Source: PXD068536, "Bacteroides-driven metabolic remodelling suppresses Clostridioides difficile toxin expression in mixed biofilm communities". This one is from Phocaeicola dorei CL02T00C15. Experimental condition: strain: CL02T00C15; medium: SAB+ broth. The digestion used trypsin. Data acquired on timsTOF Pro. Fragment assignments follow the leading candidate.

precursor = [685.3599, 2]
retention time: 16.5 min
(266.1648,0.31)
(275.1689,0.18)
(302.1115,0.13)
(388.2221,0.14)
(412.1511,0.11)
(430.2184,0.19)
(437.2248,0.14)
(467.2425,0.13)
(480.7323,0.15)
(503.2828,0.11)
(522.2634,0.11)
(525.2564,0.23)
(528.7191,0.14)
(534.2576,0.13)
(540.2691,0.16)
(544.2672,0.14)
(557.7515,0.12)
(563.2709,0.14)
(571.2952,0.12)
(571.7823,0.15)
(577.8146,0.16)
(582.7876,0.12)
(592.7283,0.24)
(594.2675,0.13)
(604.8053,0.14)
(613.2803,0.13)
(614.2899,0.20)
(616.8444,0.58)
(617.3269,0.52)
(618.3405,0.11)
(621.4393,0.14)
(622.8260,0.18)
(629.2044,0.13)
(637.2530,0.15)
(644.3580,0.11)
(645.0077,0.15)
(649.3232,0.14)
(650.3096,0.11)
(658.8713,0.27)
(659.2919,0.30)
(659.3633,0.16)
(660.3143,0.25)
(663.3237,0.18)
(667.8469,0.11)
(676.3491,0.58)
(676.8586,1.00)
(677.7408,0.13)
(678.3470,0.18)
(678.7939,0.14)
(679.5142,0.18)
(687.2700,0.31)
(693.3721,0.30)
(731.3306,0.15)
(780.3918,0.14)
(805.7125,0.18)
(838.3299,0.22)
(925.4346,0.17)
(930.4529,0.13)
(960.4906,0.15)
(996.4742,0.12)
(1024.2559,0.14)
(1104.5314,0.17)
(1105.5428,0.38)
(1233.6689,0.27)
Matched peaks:
- y3 +AGK, 275.1689
- y5 +EV, 503.2828
- y11, 1104.5314
- b2 +HK, 266.1648
- b6, 693.3721
- b7 +S, 780.3918
- b9 +SE, 996.4742
- y7-NH3, 660.3143
- y11-NH3^2, 544.2672
- parent-H2O^2, 676.3491
Top hit: HKAEQVSSEVAGK
Conf.: confident, 98%
Modifications: none
Molecular formula: C57H96N18O21
Mass error: +4.0 ppm
Intensity explained: 18%
Cleavages seen: 6 of 12
From protein: YtxH domain-containing protein (CE91St7_44920, A0A076IWA2)
Protein's organism: Phocaeicola dorei
Precursor neutral mass: 1368.705 Da
Order taken from the database: H1-K2, A3-V6, A11-K13